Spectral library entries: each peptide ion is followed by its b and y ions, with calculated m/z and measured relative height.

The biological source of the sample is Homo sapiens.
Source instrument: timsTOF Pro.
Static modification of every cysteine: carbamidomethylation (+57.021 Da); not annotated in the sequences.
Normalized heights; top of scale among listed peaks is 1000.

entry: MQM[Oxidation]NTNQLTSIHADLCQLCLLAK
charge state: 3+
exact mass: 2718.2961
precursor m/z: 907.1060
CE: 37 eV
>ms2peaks
• (260.106 1000) "b2"
• (331.234 716) "y3"
• (407.142 686) "b3"
• (444.318 755) "y4"
• (503.265 1000) "y8(2+)"
• (521.185 451) "b4"
• (604.349 794) "y5"
• (622.232 275) "b5"
• (708.324 627) "b12(2+)"
• (717.433 559) "y6"
• (721.368 471) "y12(2+)"
• (777.910 422) "y13(2+)"
• (801.356 118) "b14(2+)"
• (821.426 461) "y14(2+)"
• (845.491 598) "y7"
• (864.334 284) "b7"
• (871.950 657) "y15(2+)"
• (928.492 902) "y16(2+)"
• (977.418 334) "b8"
• (992.521 765) "y17(2+)"
• (1005.522 412) "y8"
• (1049.543 294) "y18(2+)"
• (1100.067 500) "y19(2+)"
• (1118.606 147) "y9"
• (1157.088 824) "y20(2+)"
• (1230.606 863) "y21(2+)"
• (1233.633 235) "y10"
• (1251.584 206) "b21(2+)"
• (1287.103 686) "b22(2+)"
• (1294.635 598) "y22(2+)"
• (1304.670 588) "y11"
• (1441.729 226) "y12"

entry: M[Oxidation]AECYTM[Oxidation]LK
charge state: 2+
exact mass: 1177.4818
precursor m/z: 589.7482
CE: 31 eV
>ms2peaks
• (219.080 1000) "b2"
• (260.197 437) "y2"
• (348.122 571) "b3"
• (407.232 817) "y3"
• (508.153 95) "b4"
• (508.280 619) "y4"
• (671.216 325) "b5"
• (671.343 722) "y5"
• (772.264 190) "b6"
• (831.374 619) "y6"
• (960.417 222) "y7"
• (1031.454 365) "y8"

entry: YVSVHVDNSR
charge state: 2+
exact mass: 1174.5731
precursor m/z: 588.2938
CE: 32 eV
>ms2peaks
• (263.139 583) "b2"
• (350.171 893) "b3"
• (491.221 573) "y4"
• (586.298 408) "b5"
• (590.289 543) "y5"
• (727.348 524) "y6"
• (800.394 534) "b7"
• (826.417 262) "y7"
• (913.449 1000) "y8"

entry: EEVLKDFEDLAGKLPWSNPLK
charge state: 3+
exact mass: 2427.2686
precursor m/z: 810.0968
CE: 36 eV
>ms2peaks
• (259.092 852) "b2"
• (471.245 185) "b4"
• (609.798 1000) "b10(2+)"
• (714.367 667) "b6"
• (784.428 259) "y14(2+)"
• (794.417 704) "b14(2+)"
• (841.457 716) "y7"
• (861.435 556) "b7"
• (915.475 358) "y16(2+)"
• (979.499 556) "b17(2+)"
• (979.523 729) "y17(2+)"
• (1085.599 358) "y19(2+)"
• (1139.657 691) "y10"
• (1218.589 432) "b10"
• (1289.626 321) "b11"

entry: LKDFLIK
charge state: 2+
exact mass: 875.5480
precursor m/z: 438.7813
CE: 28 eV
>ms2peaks
• (260.197 272) "y2"
• (357.213 272) "b3"
• (373.281 105) "y3"
• (504.282 389) "b4"
• (520.349 226) "y4"
• (617.366 305) "b5"
• (635.376 1000) "y5"
• (730.450 188) "b6"
• (763.471 414) "y6"

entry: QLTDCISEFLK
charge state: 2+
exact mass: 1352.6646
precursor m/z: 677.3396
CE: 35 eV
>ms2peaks
• (242.150 218) "b2"
• (260.197 310) "y2"
• (343.198 507) "b3"
• (407.265 282) "y3"
• (458.225 236) "b4"
• (536.308 190) "y4"
• (618.255 144) "b5"
• (623.340 1000) "y5"
• (731.339 158) "b6"
• (736.424 497) "y6"
• (818.371 127) "b7"
• (896.455 342) "y7"
• (947.414 39) "b8"
• (1011.482 151) "y8"
• (1094.482 172) "b9"
• (1112.529 352) "y9"
• (1225.613 95) "y10"

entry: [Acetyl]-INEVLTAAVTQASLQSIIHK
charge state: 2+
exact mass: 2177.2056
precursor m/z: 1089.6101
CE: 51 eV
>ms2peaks
• (270.145 447) "b2"
• (284.172 329) "y2"
• (397.256 164) "y3"
• (399.187 1000) "b3"
• (498.256 467) "b4"
• (510.340 132) "y4"
• (597.372 132) "y5"
• (611.340 605) "b5"
• (712.388 171) "b6"
• (725.430 296) "y6"
• (783.425 290) "b7"
• (838.515 191) "y7"
• (854.462 349) "b8"
• (925.547 211) "y8"
• (953.530 276) "b9"
• (996.584 158) "y9"
• (1054.578 322) "b10"
• (1124.642 250) "y10"
• (1225.690 250) "y11"
• (1324.758 276) "y12"
• (1395.795 362) "y13"
• (1466.833 145) "y14"
• (1680.964 184) "y16"

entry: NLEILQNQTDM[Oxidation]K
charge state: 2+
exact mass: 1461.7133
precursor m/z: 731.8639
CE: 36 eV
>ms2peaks
• (228.134 617) "b2"
• (294.148 556) "y2"
• (357.177 994) "b3"
• (409.175 414) "y3"
• (470.261 568) "b4"
• (510.223 235) "y4"
• (583.345 154) "b5"
• (638.281 420) "y5"
• (711.404 68) "b6"
• (752.324 599) "y6"
• (825.446 241) "b7"
• (880.383 624) "y7"
• (993.467 1000) "y8"
• (1106.551 457) "y9"
• (1169.580 80) "b10"
• (1235.594 247) "y10"

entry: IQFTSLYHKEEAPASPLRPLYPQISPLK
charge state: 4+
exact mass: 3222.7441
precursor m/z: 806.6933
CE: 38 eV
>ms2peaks
• (242.150 655) "b2"
• (357.250 850) "y3"
• (389.218 1000) "b3"
• (444.282 469) "y4"
• (557.366 469) "y5"
• (577.298 513) "b5"
• (685.424 257) "y6"
• (688.846 558) "b11(2+)"
• (690.382 469) "b6"
• (724.364 221) "b12(2+)"
• (782.477 389) "y7"
• (804.977 734) "y14(2+)"
• (808.409 372) "b14(2+)"
• (840.496 425) "y15(2+)"
• (889.022 761) "y16(2+)"
• (924.541 593) "y17(2+)"
• (945.540 230) "y8"
• (989.062 257) "y18(2+)"
• (1053.583 504) "y19(2+)"
• (1117.631 540) "y20(2+)"
• (1118.599 496) "b9"
• (1186.160 611) "y21(2+)"
• (1221.644 451) "b21(2+)"
• (1267.692 469) "y22(2+)"
• (1447.722 398) "b12"

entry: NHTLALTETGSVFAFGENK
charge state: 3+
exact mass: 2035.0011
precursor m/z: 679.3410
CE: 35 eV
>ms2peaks
• (224.114 78) "y4(2+)"
• (252.109 281) "b2"
• (261.156 141) "y2"
• (325.685 89) "b6(2+)"
• (353.157 146) "b3"
• (376.208 42) "b7(2+)"
• (390.198 97) "y3"
• (406.701 141) "y7(2+)"
• (440.730 163) "b8(2+)"
• (447.220 567) "y4"
• (456.235 80) "y8(2+)"
• (466.241 318) "b4"
• (491.254 391) "b9(2+)"
• (519.764 174) "b10(2+)"
• (528.261 143) "y10(2+)"
• (537.278 784) "b5"
• (563.280 78) "b11(2+)"
• (578.785 43) "y11(2+)"
• (594.288 462) "y5"
• (650.362 941) "b6"
• (665.325 787) "y6"
• (686.349 67) "b13(2+)"
• (693.830 68) "y13(2+)"
• (721.867 78) "b14(2+)"
• (750.372 45) "y14(2+)"
• (751.410 184) "b7"
• (795.402 17) "b15(2+)"
• (812.394 1000) "y7"
• (880.452 383) "b8"
• (911.462 234) "y8"
• (981.500 113) "b9"
• (998.494 162) "y9"
• (1038.521 108) "b10"
• (1055.516 205) "y10"
• (1125.553 79) "b11"
• (1156.563 128) "y11"
• (1224.622 87) "b12"
• (1285.606 46) "y12"
• (1371.690 37) "b13"
• (1386.654 89) "y13"

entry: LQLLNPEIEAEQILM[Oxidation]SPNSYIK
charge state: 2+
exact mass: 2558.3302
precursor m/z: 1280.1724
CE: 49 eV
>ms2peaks
• (242.150 1000) "b2"
• (355.234 333) "b3"
• (582.361 373) "b5"
• (808.420 520) "y7"
• (955.455 235) "y8"
• (1050.583 216) "b9"
• (1068.539 216) "y9"
• (1181.623 265) "y10"
• (1250.663 216) "b11"
• (1438.725 255) "y12"

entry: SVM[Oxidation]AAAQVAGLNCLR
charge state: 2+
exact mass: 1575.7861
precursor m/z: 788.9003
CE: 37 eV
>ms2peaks
• (288.203 422) "y2"
• (334.143 325) "b3"
• (405.180 825) "b4"
• (448.234 253) "y3"
• (476.217 217) "b5"
• (547.254 482) "b6"
• (562.277 807) "y4"
• (675.313 301) "b7"
• (675.361 151) "y5"
• (732.382 693) "y6"
• (774.381 313) "b8"
• (803.419 1000) "y7"
• (845.419 398) "b9"
• (902.440 241) "b10"
• (902.488 464) "y8"
• (1015.524 223) "b11"
• (1030.546 639) "y9"
• (1101.583 265) "y10"
• (1129.567 247) "b12"
• (1172.620 187) "y11"
• (1243.658 163) "y12"
• (1390.693 163) "y13"